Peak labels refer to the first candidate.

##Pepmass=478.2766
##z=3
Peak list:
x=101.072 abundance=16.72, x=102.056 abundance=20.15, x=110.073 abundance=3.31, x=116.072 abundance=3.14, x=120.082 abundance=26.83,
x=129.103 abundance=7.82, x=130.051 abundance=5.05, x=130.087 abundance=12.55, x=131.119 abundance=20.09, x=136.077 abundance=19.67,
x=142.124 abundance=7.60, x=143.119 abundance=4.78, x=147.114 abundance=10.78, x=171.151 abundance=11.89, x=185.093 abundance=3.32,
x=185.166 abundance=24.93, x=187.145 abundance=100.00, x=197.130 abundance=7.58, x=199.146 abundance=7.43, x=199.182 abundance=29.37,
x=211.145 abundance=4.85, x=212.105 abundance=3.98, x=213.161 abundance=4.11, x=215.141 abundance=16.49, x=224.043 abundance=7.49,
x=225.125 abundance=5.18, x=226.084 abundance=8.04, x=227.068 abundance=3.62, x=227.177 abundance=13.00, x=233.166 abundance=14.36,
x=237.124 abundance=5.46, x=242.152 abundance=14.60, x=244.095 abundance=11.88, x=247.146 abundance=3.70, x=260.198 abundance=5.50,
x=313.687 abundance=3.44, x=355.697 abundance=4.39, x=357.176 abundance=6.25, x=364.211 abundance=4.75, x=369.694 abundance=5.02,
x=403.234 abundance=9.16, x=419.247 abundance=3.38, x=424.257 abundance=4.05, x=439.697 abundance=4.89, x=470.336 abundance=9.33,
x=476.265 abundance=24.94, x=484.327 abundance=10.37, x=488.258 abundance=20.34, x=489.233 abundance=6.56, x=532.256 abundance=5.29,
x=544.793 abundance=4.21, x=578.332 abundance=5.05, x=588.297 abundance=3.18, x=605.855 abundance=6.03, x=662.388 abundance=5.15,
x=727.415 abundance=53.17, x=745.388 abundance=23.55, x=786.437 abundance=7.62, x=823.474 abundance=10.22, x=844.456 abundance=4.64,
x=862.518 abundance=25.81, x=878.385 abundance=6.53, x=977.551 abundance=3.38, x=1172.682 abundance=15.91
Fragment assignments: y1 +K at 147.114; y2 +I at 260.198; y3^2 +I at 187.145; y4 +P at 470.336; y8 at 862.518; y9 +D at 977.551; b2 +TI at 215.141; y1-18 at 129.103; y1-17 at 130.087; y10-17^2 at 544.793; b2-18 at 197.130; imm. Q at 101.072; imm. H at 110.073
Interpretation: TILQDPSAHPIIK, probability 99%
Modified residues: none; Calculated monoisotopic mass: 1431.8086 Da; Explained intensity: 29%; Bonds covered: 7 of 12; Precursor neutral mass: 1431.808 Da; Residues the ladder does not order: T1-I2, L3-Q4, P6-H9

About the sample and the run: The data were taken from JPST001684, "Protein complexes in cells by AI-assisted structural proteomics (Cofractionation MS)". Source organism: Bacillus subtilis subsp. subtilis str. 168. Conditions of this sample: strain: 168. Proteolysis was carried out with trypsin. The instrument was Q Exactive.